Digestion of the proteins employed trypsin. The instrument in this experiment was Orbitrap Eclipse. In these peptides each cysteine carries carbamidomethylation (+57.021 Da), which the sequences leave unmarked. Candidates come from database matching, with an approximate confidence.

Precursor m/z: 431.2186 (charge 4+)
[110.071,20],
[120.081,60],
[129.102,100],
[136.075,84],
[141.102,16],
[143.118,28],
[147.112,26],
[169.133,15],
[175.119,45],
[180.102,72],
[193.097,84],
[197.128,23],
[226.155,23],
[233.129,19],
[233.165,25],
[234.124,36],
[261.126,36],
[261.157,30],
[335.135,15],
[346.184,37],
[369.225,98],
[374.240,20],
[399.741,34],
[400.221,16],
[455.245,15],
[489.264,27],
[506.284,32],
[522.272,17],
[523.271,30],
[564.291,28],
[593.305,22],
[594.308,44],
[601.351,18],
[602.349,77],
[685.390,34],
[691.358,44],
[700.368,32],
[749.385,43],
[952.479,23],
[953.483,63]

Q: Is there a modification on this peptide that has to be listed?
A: No, none.

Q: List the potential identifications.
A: GYNFIAEQVGHHPPR [99%]

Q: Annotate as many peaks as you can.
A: Imm-H 110.071, Imm-F 120.081, Imm-Y 136.075, y1 175.119, a2 193.097, y6 3+ 234.124, b3 335.135, y3 369.225, y7 2+ 400.221, y4-NH3 489.264, y4 506.284, y10 2+ 564.291, y6 700.368

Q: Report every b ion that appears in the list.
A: b3.

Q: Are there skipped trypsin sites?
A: Missed cleavages: none.